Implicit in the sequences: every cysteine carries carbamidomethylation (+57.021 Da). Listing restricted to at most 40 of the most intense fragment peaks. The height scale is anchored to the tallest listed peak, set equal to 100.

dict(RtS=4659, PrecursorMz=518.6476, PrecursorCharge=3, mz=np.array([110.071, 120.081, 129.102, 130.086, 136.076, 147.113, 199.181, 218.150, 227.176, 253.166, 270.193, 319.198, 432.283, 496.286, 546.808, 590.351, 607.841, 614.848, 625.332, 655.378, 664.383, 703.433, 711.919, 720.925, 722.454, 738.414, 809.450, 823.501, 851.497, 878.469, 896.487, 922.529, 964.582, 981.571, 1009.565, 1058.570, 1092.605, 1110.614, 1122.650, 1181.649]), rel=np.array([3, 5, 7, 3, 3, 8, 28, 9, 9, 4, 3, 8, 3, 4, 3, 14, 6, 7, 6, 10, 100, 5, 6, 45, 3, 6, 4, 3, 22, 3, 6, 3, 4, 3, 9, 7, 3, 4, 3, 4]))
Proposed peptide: LLLRPEELASLTAK
Conf.: firm
Mods: none | Molecular formula: C70H124N18O21 | Bond coverage: 11 of 13 | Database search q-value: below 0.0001 | From protein: Uncharacterized protein (TGME49_217000, A0A125YLH8) | Observed mass: 1552.921 Da
Fragment annotation:
y1	147.113
y2	218.150
y3	319.198
y4	432.283
y6	590.351
y7	703.433
y10	1058.570
y11^2	607.841
y12^2	664.383
y13^2	720.925
b2	227.176
b6	722.454
b7	851.497
b8	964.582
b10	1122.650
y1-H2O	129.102
y1-NH3	130.086
y12-H2O^2	655.378
y13-H2O^2	711.919
a2	199.181
a7	823.501
LR internal	270.193
LRPE internal	496.286

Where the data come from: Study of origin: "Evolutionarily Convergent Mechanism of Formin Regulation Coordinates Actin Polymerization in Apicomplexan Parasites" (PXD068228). Taxon: Toxoplasma gondii ME49. Digestion: trypsin. Spectrometer: Orbitrap Eclipse.